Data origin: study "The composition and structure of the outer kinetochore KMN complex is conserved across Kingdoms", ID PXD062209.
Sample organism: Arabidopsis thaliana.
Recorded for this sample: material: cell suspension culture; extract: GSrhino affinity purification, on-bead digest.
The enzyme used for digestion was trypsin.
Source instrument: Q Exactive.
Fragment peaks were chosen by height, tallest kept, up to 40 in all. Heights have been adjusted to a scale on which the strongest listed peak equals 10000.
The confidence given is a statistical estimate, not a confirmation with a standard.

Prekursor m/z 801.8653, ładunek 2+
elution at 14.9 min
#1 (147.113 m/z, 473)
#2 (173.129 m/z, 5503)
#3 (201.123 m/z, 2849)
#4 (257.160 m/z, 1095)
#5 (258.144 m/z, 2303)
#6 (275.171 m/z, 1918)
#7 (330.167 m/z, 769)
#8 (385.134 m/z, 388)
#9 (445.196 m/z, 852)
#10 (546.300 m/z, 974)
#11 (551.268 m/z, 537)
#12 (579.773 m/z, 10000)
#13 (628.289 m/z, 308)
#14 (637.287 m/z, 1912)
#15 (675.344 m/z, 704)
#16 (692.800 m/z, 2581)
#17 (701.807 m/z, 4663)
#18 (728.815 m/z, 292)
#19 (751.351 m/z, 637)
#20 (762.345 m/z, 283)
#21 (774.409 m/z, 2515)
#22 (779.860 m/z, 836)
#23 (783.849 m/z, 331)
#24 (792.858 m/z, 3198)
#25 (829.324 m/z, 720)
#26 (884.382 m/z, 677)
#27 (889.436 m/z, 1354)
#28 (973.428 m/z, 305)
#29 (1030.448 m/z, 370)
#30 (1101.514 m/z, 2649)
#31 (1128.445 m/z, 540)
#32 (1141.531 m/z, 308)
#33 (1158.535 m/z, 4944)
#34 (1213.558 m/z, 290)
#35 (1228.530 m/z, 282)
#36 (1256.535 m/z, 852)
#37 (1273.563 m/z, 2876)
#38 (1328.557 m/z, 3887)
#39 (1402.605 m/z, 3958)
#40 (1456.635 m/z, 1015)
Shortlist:
1. TVEDGPDDVERDQK (confident)
Modified residues: none; Elemental formula: C64H103N19O29; Mass error: -0.5 ppm; Backbone bonds with an ion: 11 of 13; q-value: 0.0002; From protein: (thale cress) hypothetical protein (At3g52220, A0A384L4L6); Organism: Arabidopsis thaliana; Order taken from the database: P6-D7, R11-D12
Identified fragments: 147.113 is y1 | 173.129 is a2 | 201.123 is b2 | 257.160 is y2-H2O | 258.144 is y2-NH3 | 275.171 is y2 | 330.167 is b3 | 385.134 is int. DGPD | 445.196 is b4 | 546.300 is y4 | 551.268 is y9 2+ | 579.773 is y10 2+ | 628.289 is y11-H2O 2+ | 637.287 is y11 2+ | 675.344 is y5 | 692.800 is y12-H2O 2+ | 701.807 is y12 2+ | 728.815 is b13 2+ | 751.351 is y13 2+ | 774.409 is y6 | 792.858 is precursor-H2O 2+ | 829.324 is b8 | 889.436 is y7 | 1101.514 is y9 | 1141.531 is y10-NH3 | 1158.535 is y10 | 1256.535 is y11-NH3 | 1273.563 is y11 | 1328.557 is b12 | 1402.605 is y12 | 1456.635 is b13